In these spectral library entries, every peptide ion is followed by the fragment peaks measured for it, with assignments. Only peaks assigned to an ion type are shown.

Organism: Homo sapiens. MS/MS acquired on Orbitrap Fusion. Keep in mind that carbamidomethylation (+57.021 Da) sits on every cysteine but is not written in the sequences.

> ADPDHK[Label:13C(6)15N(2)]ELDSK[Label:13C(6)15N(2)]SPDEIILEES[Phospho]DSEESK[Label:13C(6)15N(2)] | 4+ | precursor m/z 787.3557
'137.115','12.6' y1-H2O
'155.125','9.4' y1
'159.074','8.2' a2
'187.069','11.1' b2
'199.178','12.6' int. II-CO
'201.121','10.1' int. LD-CO
'213.084','14.2' int. DP
'215.137','15.0' int. EL-CO
'227.173','9.5' int. II
'229.116','7.7' int. LD
'241.078','8.2' int. EE-H2O
'242.156','35.9' y2
'243.131','16.1' int. EL
'259.089','8.1' int. EE
'342.126','18.3' int. PDE
'353.187','12.4' y3-H2O
'371.197','14.9' y3
'455.208','13.5' int. PDEI
'500.239','10.7' y4
'587.268','36.1' y5
'598.614','16.7' b16+++
'702.296','13.2' y6
'771.312','25.4' y7-H3PO4
'776.360','7.3' b14++
'832.370','11.3' b15-NH3++
'840.874','48.3' b15++
'869.286','19.4' y7
'888.407','22.7' b16-H2O++
'897.413','100.0' b16++
'900.354','55.4' y8-H3PO4
'944.945','8.7' b17-H2O++
'953.954','49.6' b17++
'980.324','11.4' y8-H2O
'998.329','7.9' y8
'1010.488','9.5' b18++
'1029.401','46.1' y9-H3PO4
'1109.359','26.1' y9-H2O
'1127.371','8.3' y9
'1142.472','38.1' y10-H3PO4
'1240.447','21.5' y10
Confidence: confident, 98%